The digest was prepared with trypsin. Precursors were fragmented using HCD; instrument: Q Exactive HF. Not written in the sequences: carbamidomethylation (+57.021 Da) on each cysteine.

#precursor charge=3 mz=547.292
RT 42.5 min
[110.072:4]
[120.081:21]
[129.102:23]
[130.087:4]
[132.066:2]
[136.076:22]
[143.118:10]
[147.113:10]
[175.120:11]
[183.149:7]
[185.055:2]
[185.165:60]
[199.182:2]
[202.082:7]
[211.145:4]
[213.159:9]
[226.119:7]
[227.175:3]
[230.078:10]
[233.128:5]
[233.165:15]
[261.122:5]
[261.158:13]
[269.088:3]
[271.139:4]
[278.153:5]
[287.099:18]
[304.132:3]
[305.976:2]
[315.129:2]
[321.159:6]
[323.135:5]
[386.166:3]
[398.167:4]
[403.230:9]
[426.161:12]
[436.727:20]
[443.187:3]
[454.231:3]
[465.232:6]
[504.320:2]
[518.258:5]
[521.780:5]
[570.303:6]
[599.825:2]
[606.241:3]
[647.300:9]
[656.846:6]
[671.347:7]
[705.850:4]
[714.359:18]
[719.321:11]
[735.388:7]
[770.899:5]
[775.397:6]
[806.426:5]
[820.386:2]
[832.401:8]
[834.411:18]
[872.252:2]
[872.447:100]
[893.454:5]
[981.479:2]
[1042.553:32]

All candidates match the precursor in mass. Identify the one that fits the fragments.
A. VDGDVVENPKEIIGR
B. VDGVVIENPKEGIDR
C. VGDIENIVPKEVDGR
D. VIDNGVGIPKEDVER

Candidate D. The b and y ions that match come to 2 for A, 3 for B, 2 for C and 14 for D.

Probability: 0.99
Peak identities:
175.120  y1
183.149  int IP-CO
185.165  a2
202.082  int DN-CO
211.145  int IP
213.159  b2
230.078  int DN
271.139  int NGV
287.099  int DNG
386.166  int DNGV
403.230  y3
436.727  y7^2+
518.258  y4
521.780  y9^2+
599.825  y11^2+
647.300  y5
656.846  y12^2+
705.850  y13-NH3^2+
714.359  y13^2+
770.899  y14^2+
775.397  y6
872.447  y7
1042.553  y9